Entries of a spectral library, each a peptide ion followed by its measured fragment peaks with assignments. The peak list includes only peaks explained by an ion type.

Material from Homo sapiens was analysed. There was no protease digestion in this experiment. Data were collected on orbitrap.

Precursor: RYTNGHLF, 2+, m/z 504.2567
```text
• 86.0970(35) [imm(L/I)]
• 110.0713(43) [imm(H)]
• 120.0809(4) [imm(F)]
• 136.0754(15) [imm(Y)]
• 166.0863(5) [y1]
• 279.1706(7) [y2]
• 356.6626(2) [b6-NH3++]
• 535.2592(4) [b4]
• 564.2912(6) [a5]
• 575.2625(2) [b5-NH3]
• 592.2828(53) [b5]
• 701.3493(100) [a6]
• 712.3187(1) [b6-NH3]
• 729.3419(100) [b6]
• 814.4338(5) [a7]
• 842.4252(7) [b7]
• 1007.5038(13) [parent]
```
Probability: 0.95